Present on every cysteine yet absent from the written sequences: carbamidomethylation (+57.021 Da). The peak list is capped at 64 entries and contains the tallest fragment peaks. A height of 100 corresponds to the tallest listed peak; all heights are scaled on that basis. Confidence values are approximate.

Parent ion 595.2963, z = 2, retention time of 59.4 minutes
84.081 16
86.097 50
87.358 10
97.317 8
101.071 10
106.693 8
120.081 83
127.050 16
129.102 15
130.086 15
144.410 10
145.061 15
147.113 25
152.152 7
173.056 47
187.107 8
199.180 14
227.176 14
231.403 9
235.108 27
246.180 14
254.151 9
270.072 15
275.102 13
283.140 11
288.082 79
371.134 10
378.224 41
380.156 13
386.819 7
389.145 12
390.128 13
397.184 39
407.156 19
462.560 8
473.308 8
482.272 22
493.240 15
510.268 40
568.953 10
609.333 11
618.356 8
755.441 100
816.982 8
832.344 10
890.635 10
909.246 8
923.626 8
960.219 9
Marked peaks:
147.113	y1
246.180	y2
473.308	y4
755.441	y7
378.224	y7++
173.056	b2
288.082	b3
129.102	y1-H2O
130.086	y1-NH3
270.072	b3-H2O
145.061	a2
283.140	int PAN
397.184	int PANN
510.268	int PANNI
609.333	int PANNIV
84.081	imm(K-NH3)
86.097	imm(L/I)
120.081	imm(F)
Candidate sequences:
1. GDDFPANNIVK | 99%
Theoretical neutral mass: 1188.5775 Da
Matched intensity: 64%
Bonds covered: 6 of 10
From protein: Translocon-associated protein subunit alpha (SSR1, A0A671XB01)
Species: Sparus aurata
Precursor neutral mass: 1188.578 Da
Residues whose order the peaks leave open: G1-D2, P5-N7, N8-I9

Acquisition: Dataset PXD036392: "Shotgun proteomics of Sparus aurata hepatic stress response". The sample under study is from Sparus aurata. Enzyme: trypsin. Analysis was carried out on Q Exactive.